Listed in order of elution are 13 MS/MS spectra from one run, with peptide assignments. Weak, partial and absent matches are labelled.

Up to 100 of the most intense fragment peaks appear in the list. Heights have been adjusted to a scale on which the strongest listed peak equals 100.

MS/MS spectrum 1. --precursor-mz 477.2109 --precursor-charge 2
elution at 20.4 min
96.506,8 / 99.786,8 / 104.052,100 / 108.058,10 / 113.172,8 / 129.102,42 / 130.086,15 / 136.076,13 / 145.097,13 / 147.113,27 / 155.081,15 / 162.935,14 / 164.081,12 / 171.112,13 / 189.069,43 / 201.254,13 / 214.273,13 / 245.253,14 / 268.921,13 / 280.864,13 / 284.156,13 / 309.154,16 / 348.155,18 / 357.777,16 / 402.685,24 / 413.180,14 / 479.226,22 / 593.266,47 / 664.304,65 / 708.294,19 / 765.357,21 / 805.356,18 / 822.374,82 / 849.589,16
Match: MGTANNW(diox)K
Reliability: fairly confident
Chemical formula: C39H60N12O14S | Protein match: Regulator of chromosome condensation, RCC1 (Fjoh_1189, A5FKP6) | Location: 65-72 | Protein's organism: Flavobacterium johnsoniae
Fragment assignments:
104.05	imm(M)
129.10	y1-H2O
130.09	y1-NH3
147.11	y1
189.07	b2
348.16	y2-NH3
402.69	y7-H2O^2
479.23	y3
593.27	y4
664.30	y5
765.36	y6
822.37	y7

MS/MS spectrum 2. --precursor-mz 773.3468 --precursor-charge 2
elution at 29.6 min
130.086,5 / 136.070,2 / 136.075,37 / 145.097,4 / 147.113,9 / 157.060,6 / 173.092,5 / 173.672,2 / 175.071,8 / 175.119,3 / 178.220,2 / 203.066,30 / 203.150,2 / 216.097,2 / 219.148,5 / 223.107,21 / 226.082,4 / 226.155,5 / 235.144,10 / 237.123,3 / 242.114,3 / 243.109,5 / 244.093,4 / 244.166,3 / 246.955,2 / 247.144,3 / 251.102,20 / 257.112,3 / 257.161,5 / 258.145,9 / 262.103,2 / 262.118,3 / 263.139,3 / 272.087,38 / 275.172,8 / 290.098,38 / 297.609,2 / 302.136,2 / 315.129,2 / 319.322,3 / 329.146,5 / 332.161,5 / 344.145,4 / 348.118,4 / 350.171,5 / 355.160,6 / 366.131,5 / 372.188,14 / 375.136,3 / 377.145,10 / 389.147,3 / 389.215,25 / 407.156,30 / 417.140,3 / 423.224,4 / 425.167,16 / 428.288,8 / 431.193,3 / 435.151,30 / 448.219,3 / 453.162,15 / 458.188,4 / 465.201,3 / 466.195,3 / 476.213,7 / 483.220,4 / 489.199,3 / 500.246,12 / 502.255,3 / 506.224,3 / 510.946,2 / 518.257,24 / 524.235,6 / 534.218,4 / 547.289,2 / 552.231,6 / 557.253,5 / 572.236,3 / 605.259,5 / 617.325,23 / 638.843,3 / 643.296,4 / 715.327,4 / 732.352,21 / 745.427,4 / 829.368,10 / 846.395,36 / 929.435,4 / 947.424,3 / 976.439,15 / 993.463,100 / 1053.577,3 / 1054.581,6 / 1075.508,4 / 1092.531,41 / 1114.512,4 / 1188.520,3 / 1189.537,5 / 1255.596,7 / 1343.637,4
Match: SDSYVFNDVENQK selected as M+1
Reliability: confident
Chemical formula: C66H97N17O26 | Protein match: Beta-xylanase (Fjoh_2079, A5FI54) | Location: 286-298 | Protein's organism: Flavobacterium johnsoniae
Fragment assignments:
130.09	y1-NH3
136.08	imm(Y)
147.11	y1
175.07	a2
203.07	b2
216.10	int EN-CO
219.15	int VF-CO
223.11	int SY-CO
226.08	int EN-H2O
235.14	int YV-CO
243.11	int NQ
244.09	int EN
247.14	int VF
251.10	int SY
257.16	y2-H2O
258.15	y2-NH3
262.10	a3
262.12	int FN
263.14	int YV
272.09	b3-H2O
275.17	y2
290.10	b3
329.15	int NDV
332.16	int SYV-H2O
344.15	int DVE
348.12	int DSY-H2O
350.17	int SYV
366.13	int DSY
372.19	y3-NH3
377.15	int FND
389.22	y3
425.17	a4
435.15	b4-H2O
453.16	b4
458.19	int NDVE
465.20	int DSYV
476.21	int VFND
500.25	y4-H2O
518.26	y4
524.24	a5
534.22	b5-H2O
552.23	b5
617.33	y5
715.33	y6-NH3
732.35	y6
829.37	y7-NH3
846.40	y7
976.44	y8-NH3
993.46	y8
1075.51	y9-NH3
1092.53	y9
1255.60	y10

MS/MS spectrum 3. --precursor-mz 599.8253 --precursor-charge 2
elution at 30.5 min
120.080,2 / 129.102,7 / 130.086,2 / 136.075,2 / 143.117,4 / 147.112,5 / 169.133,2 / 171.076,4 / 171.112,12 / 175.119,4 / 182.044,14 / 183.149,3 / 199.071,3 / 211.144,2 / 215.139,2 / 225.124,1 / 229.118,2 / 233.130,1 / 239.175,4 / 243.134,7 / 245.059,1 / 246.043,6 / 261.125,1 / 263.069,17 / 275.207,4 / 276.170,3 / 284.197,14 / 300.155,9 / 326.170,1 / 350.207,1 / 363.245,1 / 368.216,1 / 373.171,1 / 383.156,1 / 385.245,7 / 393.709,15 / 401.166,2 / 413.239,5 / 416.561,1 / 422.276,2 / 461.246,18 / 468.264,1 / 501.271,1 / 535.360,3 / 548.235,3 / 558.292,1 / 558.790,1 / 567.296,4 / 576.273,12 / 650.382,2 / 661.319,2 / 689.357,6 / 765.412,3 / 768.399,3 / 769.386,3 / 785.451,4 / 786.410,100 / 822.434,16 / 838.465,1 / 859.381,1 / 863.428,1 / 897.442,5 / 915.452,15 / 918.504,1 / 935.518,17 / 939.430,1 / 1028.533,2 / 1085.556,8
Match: LGLEPIN(deam)GTQR
Reliability: confident
Chemical formula: C51H87N15O18 | Protein match: RagB/SusD domain protein (Fjoh_4094, A5FCG9) | Location: 545-555 | Protein's organism: Flavobacterium johnsoniae
Fragment assignments:
143.12	a2
171.11	b2
175.12	y1
183.15	int PI-CO
211.14	int PI
215.14	int LE-CO
225.12	int LE-H2O
229.12	int IN(deam)
243.13	int LE
284.20	b3
300.16	int GLE
326.17	int PIN(deam)
385.25	a4
393.71	y7^2
413.24	b4
461.25	y4
576.27	y5
689.36	y6
768.40	y7-H2O
769.39	y7-NH3
786.41	y7
897.44	y8-H2O
915.45	y8
1028.53	y9
1085.56	y10

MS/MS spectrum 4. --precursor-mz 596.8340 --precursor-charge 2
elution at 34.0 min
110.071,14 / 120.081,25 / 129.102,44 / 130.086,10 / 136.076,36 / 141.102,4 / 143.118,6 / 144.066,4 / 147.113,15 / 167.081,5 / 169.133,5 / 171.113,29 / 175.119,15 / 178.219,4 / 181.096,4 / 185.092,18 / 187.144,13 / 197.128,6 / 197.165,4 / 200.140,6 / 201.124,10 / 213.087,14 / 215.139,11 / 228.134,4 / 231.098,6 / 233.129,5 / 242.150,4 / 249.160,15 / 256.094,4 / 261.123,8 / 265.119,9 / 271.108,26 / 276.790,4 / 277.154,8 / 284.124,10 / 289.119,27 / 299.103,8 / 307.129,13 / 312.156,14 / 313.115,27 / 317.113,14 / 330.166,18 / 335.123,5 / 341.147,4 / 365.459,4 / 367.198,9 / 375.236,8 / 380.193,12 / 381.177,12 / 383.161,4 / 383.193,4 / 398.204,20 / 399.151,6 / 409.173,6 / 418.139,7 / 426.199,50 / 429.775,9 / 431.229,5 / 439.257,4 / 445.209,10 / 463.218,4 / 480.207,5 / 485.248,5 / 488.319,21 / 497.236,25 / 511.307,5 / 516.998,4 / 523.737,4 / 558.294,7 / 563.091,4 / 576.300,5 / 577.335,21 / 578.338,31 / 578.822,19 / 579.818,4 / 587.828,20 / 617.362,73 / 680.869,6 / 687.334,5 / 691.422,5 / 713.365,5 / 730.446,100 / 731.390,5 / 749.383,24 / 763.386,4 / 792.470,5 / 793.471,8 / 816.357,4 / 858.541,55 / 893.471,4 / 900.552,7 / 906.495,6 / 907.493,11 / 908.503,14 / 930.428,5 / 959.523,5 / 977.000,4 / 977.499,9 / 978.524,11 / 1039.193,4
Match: (ac)-EYKIEITVR
Reliability: leaning
Fragment assignments:
136.08	imm(Y)
144.07	a1
175.12	y1
307.13	a2
317.11	b2-H2O
335.12	b2
375.24	y3
429.78	y7^2
445.21	b3-H2O
463.22	b3
488.32	y4
511.31	y8^2
558.29	b4-H2O
576.30	b4
587.83	p-H2O^2
617.36	y5
687.33	b5-H2O
730.45	y6
858.54	y7

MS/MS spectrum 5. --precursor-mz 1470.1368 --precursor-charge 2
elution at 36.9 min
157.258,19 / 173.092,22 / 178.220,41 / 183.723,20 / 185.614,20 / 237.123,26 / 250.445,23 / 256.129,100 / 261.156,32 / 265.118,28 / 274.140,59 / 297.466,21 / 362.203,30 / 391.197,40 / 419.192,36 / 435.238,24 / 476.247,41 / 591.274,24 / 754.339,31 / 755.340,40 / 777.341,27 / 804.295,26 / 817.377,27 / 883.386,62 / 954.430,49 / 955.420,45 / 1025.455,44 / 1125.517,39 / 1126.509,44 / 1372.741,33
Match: TATYPTTNFTDADNNWTAAEYN(deam)NTNK
Reliability: fairly confident
Chemical formula: C126H179N33O49 | Protein match: Peptidase family M4, thermolysin (Fjoh_0886, A5FLJ5) | Location: 295-320 | Protein's organism: Flavobacterium johnsoniae
Fragment assignments:
173.09	b2
237.12	int TY-CO
256.13	b3-H2O
261.16	y2
265.12	int TY
274.14	b3
362.20	y3
419.19	b4-H2O
476.25	y4
591.27	y5
754.34	y6
883.39	y7
1025.46	y9
1126.51	y10

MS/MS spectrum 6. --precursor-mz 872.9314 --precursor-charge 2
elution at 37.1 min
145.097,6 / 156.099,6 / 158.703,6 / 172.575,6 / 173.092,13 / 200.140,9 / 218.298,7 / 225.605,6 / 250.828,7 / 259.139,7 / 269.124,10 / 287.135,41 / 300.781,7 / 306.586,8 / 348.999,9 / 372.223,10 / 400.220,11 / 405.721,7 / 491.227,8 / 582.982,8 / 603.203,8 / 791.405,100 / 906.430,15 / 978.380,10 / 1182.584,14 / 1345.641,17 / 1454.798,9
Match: TANIYYLDPGNYNVK
Reliability: fairly confident
Chemical formula: C80H117N19O25 | Protein match: Two component regulator three Y domain protein (Fjoh_0602, A5FMD2) | Location: 1775-1789 | Protein's organism: Flavobacterium johnsoniae
Fragment assignments:
145.10	a2
173.09	b2
259.14	a3
269.12	b3-H2O
287.14	b3
372.22	a4
400.22	b4
491.23	int NYNV
791.41	y7
906.43	y8
1182.58	y10
1345.64	y11

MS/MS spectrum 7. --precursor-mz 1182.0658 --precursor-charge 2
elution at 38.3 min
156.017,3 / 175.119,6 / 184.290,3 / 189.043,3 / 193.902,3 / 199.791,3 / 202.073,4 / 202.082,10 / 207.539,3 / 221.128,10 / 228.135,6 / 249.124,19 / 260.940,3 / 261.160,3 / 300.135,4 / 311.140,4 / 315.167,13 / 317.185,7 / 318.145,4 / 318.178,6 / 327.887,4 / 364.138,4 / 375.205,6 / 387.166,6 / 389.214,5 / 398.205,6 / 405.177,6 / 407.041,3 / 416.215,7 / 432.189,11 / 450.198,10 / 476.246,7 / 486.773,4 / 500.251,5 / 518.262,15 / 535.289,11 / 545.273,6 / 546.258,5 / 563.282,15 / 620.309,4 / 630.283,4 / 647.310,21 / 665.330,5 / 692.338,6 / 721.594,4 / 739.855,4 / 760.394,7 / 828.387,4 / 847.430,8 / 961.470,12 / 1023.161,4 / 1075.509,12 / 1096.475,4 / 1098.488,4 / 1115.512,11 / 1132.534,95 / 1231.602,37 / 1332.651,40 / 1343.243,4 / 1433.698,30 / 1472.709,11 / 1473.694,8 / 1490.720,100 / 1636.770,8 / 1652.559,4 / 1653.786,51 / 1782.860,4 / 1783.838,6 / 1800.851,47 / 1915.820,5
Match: FTSNIFYGTTVGNNSLGNSAE(me)R
Reliability: fairly confident
Chemical formula: C102H155N29O36 | Protein match: Candidate beta-glycosidase Glycoside hydrolase family 16 (Fjoh_3867, A5FD36) | Location: 184-205 | Protein's organism: Flavobacterium johnsoniae
Fragment assignments:
175.12	y1
202.08	int SN
221.13	a2
228.14	int NI
249.12	b2
261.16	int IF
311.14	int FY
315.17	int SNI
318.15	b3-H2O
318.18	y2
375.21	int NIF
389.21	y3
416.22	int TSNI
432.19	b4-H2O
450.20	b4
476.25	y4
535.29	a5
545.27	b5-H2O
546.26	b5-NH3
563.28	b5
630.28	y6-NH3
647.31	y6
692.34	b6-H2O
760.39	y7
847.43	y8
961.47	y9
1075.51	y10
1115.51	b10-NH3
1132.53	b10
1231.60	b11
1332.65	y13
1433.70	y14
1472.71	y15-H2O
1473.69	y15-NH3
1490.72	y15
1636.77	y16-NH3
1653.79	y16
1783.84	y17-NH3
1800.85	y17

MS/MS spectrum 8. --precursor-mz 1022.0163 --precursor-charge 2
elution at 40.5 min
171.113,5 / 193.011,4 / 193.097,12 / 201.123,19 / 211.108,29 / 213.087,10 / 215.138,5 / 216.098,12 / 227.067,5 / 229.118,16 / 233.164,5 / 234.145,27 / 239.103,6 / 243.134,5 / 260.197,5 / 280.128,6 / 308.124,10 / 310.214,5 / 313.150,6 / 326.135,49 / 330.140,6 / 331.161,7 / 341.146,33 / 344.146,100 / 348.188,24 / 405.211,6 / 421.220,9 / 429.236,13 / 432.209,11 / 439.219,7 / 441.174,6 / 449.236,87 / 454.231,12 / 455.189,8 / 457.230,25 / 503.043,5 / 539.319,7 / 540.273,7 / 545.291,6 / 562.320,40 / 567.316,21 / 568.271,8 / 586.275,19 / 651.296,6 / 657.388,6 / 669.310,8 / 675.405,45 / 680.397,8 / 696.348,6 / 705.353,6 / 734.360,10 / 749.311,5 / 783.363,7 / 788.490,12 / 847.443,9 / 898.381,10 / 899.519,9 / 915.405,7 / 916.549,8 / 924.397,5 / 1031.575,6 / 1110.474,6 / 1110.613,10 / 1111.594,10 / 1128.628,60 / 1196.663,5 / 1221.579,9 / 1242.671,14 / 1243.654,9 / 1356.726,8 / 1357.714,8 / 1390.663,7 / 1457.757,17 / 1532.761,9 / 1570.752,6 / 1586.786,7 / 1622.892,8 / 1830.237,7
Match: (ac)-VSDLETNNPDQILITNSK
Reliability: leaning
Fragment assignments:
201.12	a2
211.11	b2-H2O
213.09	int PD
215.14	int IT
216.10	int TN
229.12	b2
234.15	y2
243.13	int LE
326.14	b3-H2O
330.14	int TNN
331.16	y3-NH3
341.15	int PDQ
344.15	b3
348.19	y3
429.24	a4
432.21	y4-NH3
439.22	b4-H2O
441.17	int NNPD
449.24	y4
454.23	int PDQI
455.19	int NPDQ
457.23	b4
545.29	y5-NH3
562.32	y5
567.32	int PDQIL
586.28	b5
657.39	y6-H2O
669.31	b6-H2O
675.41	y6
680.40	int PDQILI
788.49	y7
898.38	b8-NH3
899.52	y8-NH3
915.41	b8
916.55	y8
1031.58	y9
1110.61	y10-H2O
1111.59	y10-NH3
1128.63	y10
1242.67	y11
1356.73	y12
1457.76	y13

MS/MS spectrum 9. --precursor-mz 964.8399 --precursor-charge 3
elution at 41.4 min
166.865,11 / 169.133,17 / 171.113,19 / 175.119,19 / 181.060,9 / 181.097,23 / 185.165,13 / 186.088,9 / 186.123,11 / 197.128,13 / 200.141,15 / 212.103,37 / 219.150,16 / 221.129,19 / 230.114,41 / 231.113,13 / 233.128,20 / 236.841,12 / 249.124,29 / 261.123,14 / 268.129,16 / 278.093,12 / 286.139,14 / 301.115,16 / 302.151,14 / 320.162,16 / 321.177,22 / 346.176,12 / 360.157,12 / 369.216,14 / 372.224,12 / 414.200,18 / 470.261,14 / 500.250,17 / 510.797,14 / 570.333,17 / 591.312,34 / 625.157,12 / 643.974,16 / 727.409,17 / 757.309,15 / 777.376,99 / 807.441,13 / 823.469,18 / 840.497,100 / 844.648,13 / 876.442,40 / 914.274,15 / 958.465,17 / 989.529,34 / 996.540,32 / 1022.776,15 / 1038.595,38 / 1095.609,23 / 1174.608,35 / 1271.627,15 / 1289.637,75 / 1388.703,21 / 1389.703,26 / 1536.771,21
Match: KLANVSNLPTFATFVN(deam)GQLVGETQTNK
Reliability: fairly confident
Chemical formula: C128H206N34O42 | Protein match: Thioredoxin domain protein (Fjoh_2116, A5FI27) | Location: 64-90 | Protein's organism: Flavobacterium johnsoniae
Fragment assignments:
186.09	int AN
212.10	int TQ-H2O
221.13	int TF-CO
230.11	int TQ
231.11	int TF-H2O
249.12	int TF
268.13	int VGE-H2O
286.14	int VGE
301.12	int N(deam)GQ
302.15	int TFA-H2O
320.16	int TFA
346.18	int PTF
414.20	int N(deam)GQL
510.80	b10-H2O^2
591.31	y5
727.41	b7
777.38	y7
823.47	b8-NH3
840.50	b8
876.44	y8
989.53	y9
1038.60	b10
1174.61	y11
1271.63	y12-H2O
1289.64	y12
1388.70	y13
1389.70	y13 isotope

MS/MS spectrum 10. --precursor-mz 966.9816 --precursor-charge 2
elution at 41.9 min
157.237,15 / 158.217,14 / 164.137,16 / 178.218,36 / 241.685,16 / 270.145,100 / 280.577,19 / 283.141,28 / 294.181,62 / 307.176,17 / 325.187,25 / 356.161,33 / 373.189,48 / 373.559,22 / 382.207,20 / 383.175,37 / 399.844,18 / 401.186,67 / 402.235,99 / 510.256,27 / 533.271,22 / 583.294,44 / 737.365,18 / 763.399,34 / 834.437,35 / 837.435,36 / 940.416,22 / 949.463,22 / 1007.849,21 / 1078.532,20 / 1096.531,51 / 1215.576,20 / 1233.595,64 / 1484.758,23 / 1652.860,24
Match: (+26)-VGSMISVHFDAGPVTDFK
Reliability: fairly confident
Protein match: Glutamate-1-semialdehyde 2,1-aminomutase (hemL, A5FIM3) | Location: 354-371 | Protein's organism: Flavobacterium johnsoniae
Fragment assignments:
270.15	b3
294.18	y2
325.19	int AGPV
373.19	a4
383.18	b4-H2O
401.19	b4
510.26	y4
583.29	b6-H2O
763.40	y7
834.44	y8
837.44	b8
949.46	y9
1078.53	y10-H2O
1096.53	y10
1215.58	y11-H2O
1233.60	y11

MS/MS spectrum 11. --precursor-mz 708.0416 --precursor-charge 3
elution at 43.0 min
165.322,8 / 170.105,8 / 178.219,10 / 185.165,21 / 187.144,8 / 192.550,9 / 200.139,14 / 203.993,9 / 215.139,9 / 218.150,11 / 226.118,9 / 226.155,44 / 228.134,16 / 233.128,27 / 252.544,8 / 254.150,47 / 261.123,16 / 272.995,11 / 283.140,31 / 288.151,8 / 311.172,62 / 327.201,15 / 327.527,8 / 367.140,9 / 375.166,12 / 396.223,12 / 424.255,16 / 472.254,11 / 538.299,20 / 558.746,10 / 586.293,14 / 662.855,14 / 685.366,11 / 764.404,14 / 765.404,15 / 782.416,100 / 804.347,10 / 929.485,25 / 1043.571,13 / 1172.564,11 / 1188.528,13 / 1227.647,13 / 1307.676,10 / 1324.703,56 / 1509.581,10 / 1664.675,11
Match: (+26)-NLGINPYPANLFPVNHTSK
Reliability: fairly confident
Protein match: Lysine--tRNA ligase (lysS, A5FIL3) | Location: 19-37 | Protein's organism: Flavobacterium johnsoniae
Fragment assignments:
200.14	int IN-CO
226.16	a2
228.13	int IN
233.13	int PY-CO
254.15	b2
261.12	int PY
283.14	int PAN
311.17	b3
375.17	int NPY
396.22	int PANL
424.26	b4
472.25	y4
538.30	b5
586.29	y5
662.86	y12^2
685.37	y6
764.40	y7-H2O
782.42	y7
929.49	y8
1227.65	y11
1307.68	y12-NH3
1324.70	y12

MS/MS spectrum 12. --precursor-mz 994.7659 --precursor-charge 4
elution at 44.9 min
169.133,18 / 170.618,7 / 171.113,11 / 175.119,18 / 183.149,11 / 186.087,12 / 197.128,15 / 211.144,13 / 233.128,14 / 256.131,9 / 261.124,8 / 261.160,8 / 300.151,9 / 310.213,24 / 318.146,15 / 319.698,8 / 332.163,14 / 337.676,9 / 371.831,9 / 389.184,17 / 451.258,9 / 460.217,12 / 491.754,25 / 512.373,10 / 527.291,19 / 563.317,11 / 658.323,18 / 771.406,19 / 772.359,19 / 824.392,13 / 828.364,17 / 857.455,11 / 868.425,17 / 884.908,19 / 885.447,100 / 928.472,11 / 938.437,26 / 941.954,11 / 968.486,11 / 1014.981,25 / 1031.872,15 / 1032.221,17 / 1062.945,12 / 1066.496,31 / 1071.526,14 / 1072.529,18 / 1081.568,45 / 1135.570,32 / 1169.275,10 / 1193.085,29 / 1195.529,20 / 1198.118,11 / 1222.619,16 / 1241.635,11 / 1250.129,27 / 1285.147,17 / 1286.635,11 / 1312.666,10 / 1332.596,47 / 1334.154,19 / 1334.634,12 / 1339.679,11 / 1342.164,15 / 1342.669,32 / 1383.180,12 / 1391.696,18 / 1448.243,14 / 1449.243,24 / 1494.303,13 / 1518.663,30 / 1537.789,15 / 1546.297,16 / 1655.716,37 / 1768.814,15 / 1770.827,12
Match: LPTGPYAANPVIVNALDKLFILHADHEQNC(pam)STSTVR
Reliability: leaning
Fragment assignments:
169.13	int PV-CO
175.12	y1
183.15	a2
186.09	int AN
197.13	int PV
211.14	b2
233.13	int PY-CO
256.13	int PTG
261.12	int PY
261.16	int LF
310.21	int PVI
318.15	int GPY
332.16	int PYA
389.18	int GPYA
563.32	y5
771.41	b8
824.39	y7
828.36	y14^2
857.46	a9
868.43	b9-NH3
884.91	y15^2
885.45	b9
938.44	y8
1014.98	y17^2
1066.50	y9
1071.53	y18^2
1081.57	b11
1135.57	y19^2
1193.09	y20^2
1195.53	y10
1285.15	y22^2
1332.60	y11
1342.16	y23^2
1342.67	y23^2 isotope
1383.18	y24-NH3^2
1391.70	y24^2
1448.24	y25^2
1518.66	y13
1537.79	y27-NH3^2
1546.30	y27^2
1655.72	y14
1768.81	y15

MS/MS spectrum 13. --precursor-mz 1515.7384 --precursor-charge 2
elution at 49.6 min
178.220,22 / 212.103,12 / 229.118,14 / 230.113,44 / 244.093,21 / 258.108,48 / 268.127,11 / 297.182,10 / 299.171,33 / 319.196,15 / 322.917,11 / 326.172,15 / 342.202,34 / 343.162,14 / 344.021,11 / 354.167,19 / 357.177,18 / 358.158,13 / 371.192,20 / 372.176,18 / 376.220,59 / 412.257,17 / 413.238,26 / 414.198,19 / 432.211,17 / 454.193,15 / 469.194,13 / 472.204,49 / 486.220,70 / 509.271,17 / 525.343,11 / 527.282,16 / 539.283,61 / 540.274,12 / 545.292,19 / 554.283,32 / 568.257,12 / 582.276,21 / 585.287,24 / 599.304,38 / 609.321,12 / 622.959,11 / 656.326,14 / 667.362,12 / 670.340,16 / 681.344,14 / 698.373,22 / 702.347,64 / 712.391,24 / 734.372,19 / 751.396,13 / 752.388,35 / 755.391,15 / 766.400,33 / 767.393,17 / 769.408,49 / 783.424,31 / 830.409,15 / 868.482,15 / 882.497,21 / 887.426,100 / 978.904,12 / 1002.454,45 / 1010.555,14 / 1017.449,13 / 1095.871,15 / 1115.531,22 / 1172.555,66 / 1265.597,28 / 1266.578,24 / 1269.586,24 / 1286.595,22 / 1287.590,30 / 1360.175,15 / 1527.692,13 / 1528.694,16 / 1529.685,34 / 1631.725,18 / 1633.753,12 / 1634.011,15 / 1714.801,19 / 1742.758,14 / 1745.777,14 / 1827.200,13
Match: NE(me)LDLLAVQLYNTGGENGLDGQYYGTAK
Reliability: fairly confident
Chemical formula: C133H204N34O47 | Protein match: Chitinase ChiA (chiA, A5FB63) | Location: 1341-1368 | Protein's organism: Flavobacterium johnsoniae
Fragment assignments:
229.12	int LD
230.11	a2
244.09	int EN
258.11	b2
299.17	int AVQ
319.20	y3
342.20	int LDL
343.16	int GLDG
354.17	b3-NH3
371.19	b3
372.18	int E(me)LD
376.22	y4
412.26	int LAVQ
413.24	int DLLA
414.20	int ENGL
469.19	b4-NH3
486.22	b4
539.28	y5
582.28	b5-NH3
599.30	b5
702.35	y6
712.39	b6
766.40	b7-NH3
783.42	b7
830.41	y7
882.50	b8
887.43	y8
1002.45	y9
1010.56	b9
1115.53	y10
1172.56	y11
1269.59	y12-NH3
1286.60	y12
1287.59	y12 isotope
1529.69	y15

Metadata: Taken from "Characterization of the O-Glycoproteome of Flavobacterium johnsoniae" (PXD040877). Derived from Flavobacterium johnsoniae UW101. Recorded for this sample: strain: UW101; extract: SDS-PAGE gel bands, trypsin digest. Digestion: trypsin. Acquired on Orbitrap Fusion Lumos.